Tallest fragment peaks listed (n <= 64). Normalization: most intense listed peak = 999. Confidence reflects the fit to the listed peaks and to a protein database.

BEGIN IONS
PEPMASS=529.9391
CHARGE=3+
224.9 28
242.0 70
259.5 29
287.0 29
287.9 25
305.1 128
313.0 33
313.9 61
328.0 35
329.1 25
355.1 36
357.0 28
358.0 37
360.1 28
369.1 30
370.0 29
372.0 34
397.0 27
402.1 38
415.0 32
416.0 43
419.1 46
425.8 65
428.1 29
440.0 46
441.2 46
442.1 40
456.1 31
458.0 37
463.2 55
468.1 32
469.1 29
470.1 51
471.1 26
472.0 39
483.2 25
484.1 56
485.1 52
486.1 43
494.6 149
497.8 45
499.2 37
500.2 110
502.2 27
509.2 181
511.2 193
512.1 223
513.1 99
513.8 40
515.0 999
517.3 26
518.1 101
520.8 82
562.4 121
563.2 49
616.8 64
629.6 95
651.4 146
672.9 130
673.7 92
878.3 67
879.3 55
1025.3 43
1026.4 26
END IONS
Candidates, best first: no reliable match

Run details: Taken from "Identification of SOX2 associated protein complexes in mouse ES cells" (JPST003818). Sample source (organism): Mus musculus. The study aimed to identify proteins associated with the transcription factor SOX2 in mouse embryonic stem cells. Flag-HA-tagged SOX2 was purified by tandem affinity purification from stably expressing E14 cells. Gel bands enriched in the SOX2 purification were excised and analysed by LC-MS/MS. The sample: strain: E14 embryonic stem cells; material: whole-cell extract; genotype: stable expression of Flag-HA-tagged SOX2; treatment: pull-down bait: Flag-HA-SOX2; extract: tandem affinity purification (anti-Flag M2, anti-HA), SDS-PAGE gel band. The sample was digested using trypsin. Run on LTQ Orbitrap Velos Pro. Expect fragment mass errors of up to 0.5 m/z.